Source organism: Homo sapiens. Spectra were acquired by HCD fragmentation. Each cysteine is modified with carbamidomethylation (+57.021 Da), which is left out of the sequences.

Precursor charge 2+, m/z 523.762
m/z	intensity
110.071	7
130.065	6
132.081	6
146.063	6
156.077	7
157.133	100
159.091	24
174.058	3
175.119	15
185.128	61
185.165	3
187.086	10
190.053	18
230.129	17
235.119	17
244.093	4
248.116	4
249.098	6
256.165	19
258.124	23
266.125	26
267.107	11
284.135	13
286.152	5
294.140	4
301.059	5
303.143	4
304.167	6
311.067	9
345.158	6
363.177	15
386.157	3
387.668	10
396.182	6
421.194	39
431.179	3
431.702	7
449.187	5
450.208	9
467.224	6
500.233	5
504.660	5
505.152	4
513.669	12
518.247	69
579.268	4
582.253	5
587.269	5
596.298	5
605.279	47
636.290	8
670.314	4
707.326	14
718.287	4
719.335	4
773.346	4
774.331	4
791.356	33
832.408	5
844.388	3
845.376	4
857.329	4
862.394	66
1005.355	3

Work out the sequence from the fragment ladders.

The precursor appears at m/z 523.762 with charge 2+; its neutral mass is 1045.509 Da.

y-ion series, C-terminus onward, starting at 19.018 (water plus a proton):
y1 156.077: +137.059 = H
y2 284.135: +128.058 = Q
y3 421.194: +137.059 = H
y4 518.247: +97.053 = P
y5 605.279: +87.032 = S
y6 791.356: +186.077 = W
y7 862.394: +71.038 = A
Final y -> MH+: 184.12 = a gap (could be A + L/I, in either order)

b-ion ladder, read starting at the N-terminus, from a single proton (1.007):
b2 185.128: +184.121 = a gap (could be A + L/I, in either order)
b3 256.165: +71.037 = A

Putting the steps together: <gap 184.121>AWSPHQH. This is not a full sequence.

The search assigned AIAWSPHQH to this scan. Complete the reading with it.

AI accounts for the 184.121 gap (calc. 184.121).
Whole peptide: calculated 1045.509 Da, measured 1045.509.

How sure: high
Ion assignments:
* 110.071 = immonium H
* 156.077 = y1
* 157.133 = a2
* 159.091 = immonium W
* 185.128 = b2
* 230.129 = int. AW-CO
* 235.119 = int. PH
* 256.165 = b3
* 258.124 = int. AW
* 266.125 = y2-H2O
* 267.107 = y2-NH3
* 284.135 = y2
* 294.140 = y5-H2O(2+)
* 303.143 = y5(2+)
* 345.158 = int. AWS
* 363.177 = int. PHQ
* 387.668 = y6-NH3(2+)
* 396.182 = y6(2+)
* 421.194 = y3
* 431.702 = y7(2+)
* 450.208 = int. SPHQ
* 500.233 = y4-H2O
* 518.247 = y4
* 587.269 = y5-H2O
* 605.279 = y5
* 773.346 = y6-H2O
* 774.331 = y6-NH3
* 791.356 = y6
* 844.388 = y7-H2O
* 845.376 = y7-NH3
* 862.394 = y7